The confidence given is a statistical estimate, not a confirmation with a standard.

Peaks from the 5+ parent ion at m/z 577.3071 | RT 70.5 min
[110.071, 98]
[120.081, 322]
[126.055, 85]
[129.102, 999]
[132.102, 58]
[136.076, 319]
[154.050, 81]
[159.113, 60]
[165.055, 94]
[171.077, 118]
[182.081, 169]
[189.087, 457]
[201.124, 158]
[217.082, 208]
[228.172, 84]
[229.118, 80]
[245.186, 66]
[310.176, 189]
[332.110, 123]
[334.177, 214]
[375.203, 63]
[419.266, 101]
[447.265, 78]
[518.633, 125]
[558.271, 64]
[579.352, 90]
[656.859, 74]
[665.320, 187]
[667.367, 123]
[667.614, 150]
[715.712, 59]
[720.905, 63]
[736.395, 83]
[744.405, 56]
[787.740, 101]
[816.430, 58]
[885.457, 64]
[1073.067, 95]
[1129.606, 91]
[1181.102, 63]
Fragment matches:
- y1, 182.081
- y2, 310.176
- y5, 579.352
- y11++, 656.859
- y12++, 720.905
- y13+++, 518.633
- b2, 217.082
- b3, 332.110
- b5, 558.271
- b11++, 665.320
- b20++, 1181.102
- b20+++, 787.740
- a2, 189.087
- internal DL-CO, 201.124
- internal VK, 228.172
- internal DL, 229.118
- immonium H, 110.071
- immonium F, 120.081
- immonium Y, 136.076
What it could be:
1. SEDLLKEHYVDLKDRPFFAGLVKY (strong)
Mods: none | Chemical formula: C135H204N32O38 | Calculated monoisotopic mass: 2881.5014 Da | Precursor error: -0.8 ppm | Backbone bonds with an ion: 10 of 23 | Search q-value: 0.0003 | Taxon: Homo sapiens | Measured neutral mass: 2881.499 Da | Stretches of unproven order: S1-E2, K6-D11, D14-A19, L21-V22

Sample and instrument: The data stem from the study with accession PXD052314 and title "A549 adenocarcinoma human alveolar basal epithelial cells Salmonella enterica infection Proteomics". The study covers Escherichia coli and Homo sapiens. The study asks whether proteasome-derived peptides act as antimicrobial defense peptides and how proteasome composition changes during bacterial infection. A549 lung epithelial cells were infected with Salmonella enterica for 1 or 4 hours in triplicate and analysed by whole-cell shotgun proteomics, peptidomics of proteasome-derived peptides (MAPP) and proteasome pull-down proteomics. The sample: strain: A549; material: cells. Note that the peptides were measured with no protease digestion. These are HCD spectra acquired on Orbitrap Exploris 480.